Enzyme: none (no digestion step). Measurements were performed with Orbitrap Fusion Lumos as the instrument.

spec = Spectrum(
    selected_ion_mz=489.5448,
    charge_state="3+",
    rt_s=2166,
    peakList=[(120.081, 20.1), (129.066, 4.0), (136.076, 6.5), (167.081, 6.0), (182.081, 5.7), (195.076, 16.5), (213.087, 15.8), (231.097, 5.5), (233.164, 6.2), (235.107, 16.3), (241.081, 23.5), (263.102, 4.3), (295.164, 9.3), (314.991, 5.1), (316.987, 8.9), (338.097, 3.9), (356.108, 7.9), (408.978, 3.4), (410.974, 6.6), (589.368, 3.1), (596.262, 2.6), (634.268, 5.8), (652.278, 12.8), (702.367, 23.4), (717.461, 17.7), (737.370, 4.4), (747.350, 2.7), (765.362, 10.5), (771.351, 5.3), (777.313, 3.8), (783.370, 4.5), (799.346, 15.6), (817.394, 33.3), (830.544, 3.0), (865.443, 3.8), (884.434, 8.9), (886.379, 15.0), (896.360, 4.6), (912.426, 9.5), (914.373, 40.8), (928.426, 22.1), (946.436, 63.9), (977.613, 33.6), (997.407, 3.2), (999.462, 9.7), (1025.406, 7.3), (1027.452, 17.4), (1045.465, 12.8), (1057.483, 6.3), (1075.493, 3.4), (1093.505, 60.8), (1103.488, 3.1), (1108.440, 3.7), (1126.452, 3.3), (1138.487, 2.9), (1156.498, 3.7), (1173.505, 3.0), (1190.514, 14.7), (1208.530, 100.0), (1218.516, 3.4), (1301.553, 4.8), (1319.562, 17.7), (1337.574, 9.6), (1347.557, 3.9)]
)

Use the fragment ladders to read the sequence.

Precursor (3+) at m/z 489.5448: neutral mass 1465.613 Da.

y ladder as read from the C-terminus, with water plus a proton (19.018) as the base:
y1 182.081: +163.063 = Y
y2 295.164: +113.083 = L/I
y 702.367: +407.203 = a stretch of undetermined residues
y 817.394: +115.027 = D
y 946.436: +129.042 = E
y 1093.505: +147.069 = F
y 1208.530: +115.025 = D
y 1337.574: +129.044 = E
Going from the last y ion to the whole peptide (MH+): 129.05 = E

These singly charged ions give only part of the sequence: EEDFED[407.203 Da]LY. Any L could be I.

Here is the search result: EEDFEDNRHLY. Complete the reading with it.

407.203: NRH, 407.203 by calculation
Calculated mass 1465.611 Da; observed 1465.613 Da.

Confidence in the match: 99%
Assigned peaks: {"imm(F)": 120.081, "imm(Y)": 136.076, "y1": 182.081, "a2": 231.097, "int(DF-28)": 235.107, "b2-18": 241.081, "int(DF)": 263.102, "y2": 295.164, "b3-18": 356.108, "b10-18(2+)": 634.268, "y5": 702.367, "y6": 817.394, "y7-18": 928.426, "y7": 946.436, "y8-18": 1075.493, "y8": 1093.505, "y9-18": 1190.514, "y9": 1208.530, "y10-18": 1319.562, "y10": 1337.574}